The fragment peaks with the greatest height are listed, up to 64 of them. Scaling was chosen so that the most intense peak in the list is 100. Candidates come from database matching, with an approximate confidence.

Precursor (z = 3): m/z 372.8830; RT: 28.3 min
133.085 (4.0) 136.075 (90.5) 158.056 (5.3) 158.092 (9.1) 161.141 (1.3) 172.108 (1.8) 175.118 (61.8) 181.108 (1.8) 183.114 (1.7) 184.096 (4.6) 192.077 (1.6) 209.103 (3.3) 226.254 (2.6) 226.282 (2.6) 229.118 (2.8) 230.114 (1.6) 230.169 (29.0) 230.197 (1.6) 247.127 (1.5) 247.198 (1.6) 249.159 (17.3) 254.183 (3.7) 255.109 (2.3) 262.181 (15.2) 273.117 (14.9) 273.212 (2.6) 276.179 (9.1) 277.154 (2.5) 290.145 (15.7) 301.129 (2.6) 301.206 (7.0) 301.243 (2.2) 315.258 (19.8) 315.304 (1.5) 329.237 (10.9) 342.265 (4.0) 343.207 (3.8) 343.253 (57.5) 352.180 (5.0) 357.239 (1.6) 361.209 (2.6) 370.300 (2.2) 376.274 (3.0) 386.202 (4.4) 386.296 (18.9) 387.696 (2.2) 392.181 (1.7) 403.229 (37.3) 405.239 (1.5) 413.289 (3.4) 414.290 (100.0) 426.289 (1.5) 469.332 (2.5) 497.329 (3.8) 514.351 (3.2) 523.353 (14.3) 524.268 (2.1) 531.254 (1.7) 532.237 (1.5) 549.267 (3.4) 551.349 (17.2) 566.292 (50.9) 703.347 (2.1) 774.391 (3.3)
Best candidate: (tmt)-LAHYIDR
Reliability: secure
PTMs: a TMT 6/10/11-plex tag on the N-terminus | Theoretical neutral mass: 1115.6290 Da | Precursor mass error: -1.7 ppm | Share of listed intensity explained: 84% | Bond coverage: 6 of 6 | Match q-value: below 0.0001 | Residues the ladder does not order: none
Annotated peaks:
175.118: y1+
290.145: y2+
403.229: y3+
566.292: y4+
703.347: y5+
352.180: y5++
774.391: y6+
387.696: y6++
343.253: b1+
414.290: b2+
551.349: b3+
276.179: b3++
158.092: y1-NH3+
273.117: y2-NH3+
386.202: y3-NH3+
549.267: y4-NH3+
315.258: a1+
386.296: a2+
523.353: a3+
181.108: int. AH-CO
209.103: int. AH
229.118: int. ID
249.159: int. YI-CO
277.154: int. YI
301.129: int. HY
392.181: int. YID
136.075: imm Y
230.169: cleaved tag

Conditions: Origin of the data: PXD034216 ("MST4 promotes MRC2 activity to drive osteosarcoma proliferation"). Sample origin: Homo sapiens. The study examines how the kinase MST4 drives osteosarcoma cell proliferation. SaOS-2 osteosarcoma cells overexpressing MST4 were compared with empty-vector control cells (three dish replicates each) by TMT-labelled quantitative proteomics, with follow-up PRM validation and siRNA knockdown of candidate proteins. Conditions of this sample: strain: SaOS-2; material: osteosarcoma cells; tmt mix: MST4 overexpression and empty vector control, three replicates each. Enzymatic digestion was performed using trypsin. Instrument: Orbitrap Fusion; fragmentation: HCD.